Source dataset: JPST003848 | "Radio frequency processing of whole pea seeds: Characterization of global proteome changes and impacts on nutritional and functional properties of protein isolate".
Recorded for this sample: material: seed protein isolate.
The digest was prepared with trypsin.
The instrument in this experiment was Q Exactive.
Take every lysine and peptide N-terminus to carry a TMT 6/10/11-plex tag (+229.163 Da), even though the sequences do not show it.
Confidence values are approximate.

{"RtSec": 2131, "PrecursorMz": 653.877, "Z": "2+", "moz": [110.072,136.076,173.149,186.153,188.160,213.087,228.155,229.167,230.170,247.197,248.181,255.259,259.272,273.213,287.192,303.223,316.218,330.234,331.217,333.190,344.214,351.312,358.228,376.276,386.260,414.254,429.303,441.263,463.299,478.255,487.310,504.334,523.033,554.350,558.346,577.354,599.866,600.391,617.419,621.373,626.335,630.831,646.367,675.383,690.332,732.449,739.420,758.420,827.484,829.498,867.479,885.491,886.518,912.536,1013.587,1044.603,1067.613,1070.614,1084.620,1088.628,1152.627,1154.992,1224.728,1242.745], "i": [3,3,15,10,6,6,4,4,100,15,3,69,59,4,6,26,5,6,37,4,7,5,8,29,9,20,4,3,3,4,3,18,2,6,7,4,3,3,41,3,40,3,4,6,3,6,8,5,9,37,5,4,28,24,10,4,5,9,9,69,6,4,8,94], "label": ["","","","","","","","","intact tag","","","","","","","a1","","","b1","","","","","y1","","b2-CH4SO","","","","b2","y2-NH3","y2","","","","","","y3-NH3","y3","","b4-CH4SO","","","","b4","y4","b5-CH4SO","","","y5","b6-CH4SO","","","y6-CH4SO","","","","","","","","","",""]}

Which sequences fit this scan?
TM[Oxidation]PDLQK [99%]

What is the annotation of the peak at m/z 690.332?
The signal at m/z 690.332 is annotated b4: the first 4 residues (TMPD), charge 1+.

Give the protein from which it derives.
SMP domain-containing protein (KIW84_061670, A0A9D4W6B4, Pisum sativum), residues 195 to 201.